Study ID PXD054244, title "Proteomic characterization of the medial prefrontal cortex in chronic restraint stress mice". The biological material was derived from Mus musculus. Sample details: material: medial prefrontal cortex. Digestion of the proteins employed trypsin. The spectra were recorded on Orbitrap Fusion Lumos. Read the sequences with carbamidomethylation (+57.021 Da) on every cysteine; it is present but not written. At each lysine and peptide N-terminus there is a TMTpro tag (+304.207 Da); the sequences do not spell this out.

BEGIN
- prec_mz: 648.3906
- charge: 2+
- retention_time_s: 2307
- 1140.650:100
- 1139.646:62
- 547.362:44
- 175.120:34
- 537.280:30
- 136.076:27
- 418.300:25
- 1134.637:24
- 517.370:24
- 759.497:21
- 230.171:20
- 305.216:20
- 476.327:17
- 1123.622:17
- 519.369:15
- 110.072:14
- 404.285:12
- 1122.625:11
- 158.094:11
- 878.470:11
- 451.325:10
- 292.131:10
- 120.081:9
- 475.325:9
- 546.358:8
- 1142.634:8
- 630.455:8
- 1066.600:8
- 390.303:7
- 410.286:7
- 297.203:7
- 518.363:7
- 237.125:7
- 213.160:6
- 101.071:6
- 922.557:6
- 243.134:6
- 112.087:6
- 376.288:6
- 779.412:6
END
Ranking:
1. LVLEYQAR | 99%
Modifications: only the fixed ones
Chemical formula: C53[13C]7H99N13[15N]2O16
Calculated monoisotopic mass: 1294.7570 Da
Mass error: +7.5 ppm
Explained intensity: 35%
Bonds covered: 6 of 7
Residues whose order the peaks leave open: Q6-A7
Fragment annotation: {"immonium Q": 101.07, "immonium R-NH3": 112.09, "immonium Y": 136.08, "y1-NH3": 158.09, "y1": 175.12, "cleaved tag": 305.22, "a1": 390.30, "b1": 418.30, "b2": 517.37, "y4": 537.28, "b3": 630.46, "b4": 759.50, "y6": 779.41, "y7": 878.47, "b5": 922.56}